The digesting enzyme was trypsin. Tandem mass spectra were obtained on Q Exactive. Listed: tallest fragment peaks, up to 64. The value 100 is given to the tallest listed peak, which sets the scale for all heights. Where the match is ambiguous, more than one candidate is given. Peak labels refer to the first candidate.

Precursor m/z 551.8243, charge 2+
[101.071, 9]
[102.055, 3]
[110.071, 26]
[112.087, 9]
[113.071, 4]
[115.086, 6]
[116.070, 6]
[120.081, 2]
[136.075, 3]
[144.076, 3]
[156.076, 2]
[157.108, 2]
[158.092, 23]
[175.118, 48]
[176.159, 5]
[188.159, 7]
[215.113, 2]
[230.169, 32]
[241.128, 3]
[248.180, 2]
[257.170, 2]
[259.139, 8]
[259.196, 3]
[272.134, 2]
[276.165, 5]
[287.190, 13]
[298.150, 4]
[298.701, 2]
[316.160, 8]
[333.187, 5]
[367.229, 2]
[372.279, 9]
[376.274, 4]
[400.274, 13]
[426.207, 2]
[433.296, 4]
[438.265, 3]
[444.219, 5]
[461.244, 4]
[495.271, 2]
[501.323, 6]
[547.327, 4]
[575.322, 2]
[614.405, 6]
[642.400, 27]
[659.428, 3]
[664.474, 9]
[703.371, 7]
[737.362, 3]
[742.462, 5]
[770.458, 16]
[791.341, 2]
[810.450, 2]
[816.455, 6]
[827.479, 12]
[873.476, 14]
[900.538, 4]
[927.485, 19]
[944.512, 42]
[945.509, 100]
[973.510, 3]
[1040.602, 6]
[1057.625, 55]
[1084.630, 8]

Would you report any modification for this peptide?
Yes. To be listed: a TMT 6/10/11-plex tag on the N-terminus.

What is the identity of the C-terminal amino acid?
The residue is arginine (R).

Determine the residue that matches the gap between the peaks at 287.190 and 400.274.
The gap comes to 113.084. The residue that fits is leucine or isoleucine (L/I), residue mass 113.084.

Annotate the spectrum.
101.07: Imm-Q, 102.06: Imm-E, 112.09: Imm-R-17, 157.11: y1-18, 158.09: y1-17, 175.12: y1, 230.17: tag ion, 259.14: y2-17, 259.20: a1, 276.17: y2, 287.19: b1, 316.16: y3-17, 333.19: y3, 372.28: a2, 400.27: b2, 444.22: y4-17, 461.24: y4, 501.32: a3, 614.41: a4, 642.40: b4, 703.37: y6, 742.46: a5, 770.46: b5, 810.45: b6-17, 816.46: y7, 827.48: b6

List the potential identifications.
1. [TMT6plex]-GIEIQGTR (secure)

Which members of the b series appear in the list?
b1, b2, b4, b5 and b6.

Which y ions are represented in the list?
y1, y2, y3, y4, y6 and y7.

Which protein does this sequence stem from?
Thyroglobulin type-1 domain-containing protein (NEMVEDRAFT_v1g107325, A7S7B5), residues 121 to 128.